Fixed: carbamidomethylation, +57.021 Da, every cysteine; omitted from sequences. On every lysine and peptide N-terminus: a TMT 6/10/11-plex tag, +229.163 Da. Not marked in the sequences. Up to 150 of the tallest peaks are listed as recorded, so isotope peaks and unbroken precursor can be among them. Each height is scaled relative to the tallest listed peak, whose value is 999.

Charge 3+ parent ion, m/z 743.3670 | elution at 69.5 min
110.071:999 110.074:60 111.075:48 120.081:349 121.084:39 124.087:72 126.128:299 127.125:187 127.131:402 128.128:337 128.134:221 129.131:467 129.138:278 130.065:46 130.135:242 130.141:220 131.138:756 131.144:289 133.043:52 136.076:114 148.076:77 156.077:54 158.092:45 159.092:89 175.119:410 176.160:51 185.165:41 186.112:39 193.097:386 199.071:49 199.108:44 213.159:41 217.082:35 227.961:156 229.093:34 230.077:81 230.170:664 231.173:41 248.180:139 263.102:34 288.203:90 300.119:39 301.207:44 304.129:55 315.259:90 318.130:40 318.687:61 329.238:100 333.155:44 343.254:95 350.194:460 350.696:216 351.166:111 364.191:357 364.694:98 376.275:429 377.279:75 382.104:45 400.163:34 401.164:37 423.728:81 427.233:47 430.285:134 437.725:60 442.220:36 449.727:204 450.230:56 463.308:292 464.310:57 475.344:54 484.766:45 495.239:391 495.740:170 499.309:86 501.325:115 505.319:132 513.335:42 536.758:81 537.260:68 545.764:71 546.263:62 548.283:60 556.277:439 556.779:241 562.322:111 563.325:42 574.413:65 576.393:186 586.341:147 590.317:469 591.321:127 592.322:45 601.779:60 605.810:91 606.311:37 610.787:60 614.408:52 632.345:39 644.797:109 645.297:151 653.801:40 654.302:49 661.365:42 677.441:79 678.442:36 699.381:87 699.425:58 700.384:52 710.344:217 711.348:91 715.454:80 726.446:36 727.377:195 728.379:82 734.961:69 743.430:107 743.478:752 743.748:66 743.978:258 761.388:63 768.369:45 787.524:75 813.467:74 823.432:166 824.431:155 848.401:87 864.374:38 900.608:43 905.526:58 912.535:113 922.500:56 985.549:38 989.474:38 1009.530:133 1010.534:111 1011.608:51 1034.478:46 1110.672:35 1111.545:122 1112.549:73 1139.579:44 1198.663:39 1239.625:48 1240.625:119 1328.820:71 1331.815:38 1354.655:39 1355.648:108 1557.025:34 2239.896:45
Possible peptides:
- VTCHFDTESVLGTYVDR (99%)
Modified residues: only the fixed ones
Molecular formula: C94[13C]4H151N24[15N]O32S
Calculated monoisotopic mass: 2227.0782 Da
Error: +0.4 ppm
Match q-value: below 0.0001
Order not fixed by the main ion series: G12-D16
Identified fragments: imm H = 110.071, imm H M+1 = 111.075, imm F = 120.081, imm F M+1 = 121.084, reporter = 126.128, reporter = 127.125, reporter = 127.131, reporter = 128.128, reporter = 128.134, reporter = 129.131, reporter = 129.138, reporter = 130.135, reporter = 130.141, reporter = 131.138, reporter = 131.144, imm C(cam) = 133.043, imm Y = 136.076, y1-17 = 158.092, y1 = 175.119, tag ion = 230.170, tag ion M+1 = 231.173, internal-TES-18 = 300.119, internal-TES = 318.130, b1 = 329.238, b4^2 = 364.191, b4^2 M+1 = 364.694, internal-HFD = 400.163, b2 = 430.285, b5^2 = 437.725, b6^2 = 495.239, b6^2 M+1 = 495.740, b7-18^2 = 536.758, b7-18^2 M+1 = 537.260, b7^2 = 545.764, b7^2 M+1 = 546.263, a3 = 562.322, a3 M+1 = 563.325, b3 = 590.317, b3 M+1 = 591.321, b3 M+2 = 592.322, b9-18^2 = 644.797, b9-18^2 M+1 = 645.297, b9^2 = 653.801, b9^2 M+1 = 654.302, a4 = 699.381, a4 M+1 = 700.384, y6 = 710.344, y6 M+1 = 711.348, b4 = 727.377, b4 M+1 = 728.379, y7 = 823.432, y7 M+1 = 824.431, y8 = 922.500, b6 = 989.474, y9 = 1009.530, y9 M+1 = 1010.534, y11 = 1239.625, y12 = 1354.655

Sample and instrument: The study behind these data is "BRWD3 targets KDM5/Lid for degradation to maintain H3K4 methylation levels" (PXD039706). Species sampled: Drosophila melanogaster. The sample was digested using trypsin. Which instrument and fragmentation? Orbitrap Fusion and HCD.